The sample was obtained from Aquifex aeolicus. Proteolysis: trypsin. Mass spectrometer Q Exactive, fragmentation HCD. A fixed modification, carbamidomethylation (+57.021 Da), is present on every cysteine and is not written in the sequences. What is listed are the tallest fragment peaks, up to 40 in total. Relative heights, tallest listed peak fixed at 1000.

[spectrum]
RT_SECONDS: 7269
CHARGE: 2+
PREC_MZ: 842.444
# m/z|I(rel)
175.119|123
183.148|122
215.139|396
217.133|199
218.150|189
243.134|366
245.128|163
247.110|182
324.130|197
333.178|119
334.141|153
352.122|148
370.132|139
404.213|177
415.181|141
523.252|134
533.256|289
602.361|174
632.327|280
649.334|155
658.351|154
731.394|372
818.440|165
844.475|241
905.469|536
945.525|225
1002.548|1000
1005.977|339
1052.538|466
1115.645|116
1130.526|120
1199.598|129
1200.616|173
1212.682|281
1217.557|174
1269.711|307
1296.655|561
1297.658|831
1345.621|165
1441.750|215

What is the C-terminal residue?
Lysine, written K.

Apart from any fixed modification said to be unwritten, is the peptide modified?
No, none to report.

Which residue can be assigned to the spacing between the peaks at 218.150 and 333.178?
The gap comes to 115.028. The residue that fits is aspartate (D), residue mass 115.027.

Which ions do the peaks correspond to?
218.15 y2 +AK; 333.18 y3 +D; 404.21 y4 +A; 533.26 y5 +E; 632.33 y6 +V; 731.39 y7 +V; 844.48 y8 +I; 945.53 y9 +T; 1002.55 y10 +G; 1212.68 y12 +PI; 1269.71 y13 +G; 1441.75 y15 +GD; 243.13 b2 +IE; 415.18 b4 +GD; 215.14 a2

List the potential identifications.
IEGDGPIGTIVVEADAK
Probability: 99%
Could also be: nothing close

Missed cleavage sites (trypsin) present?
No site was missed.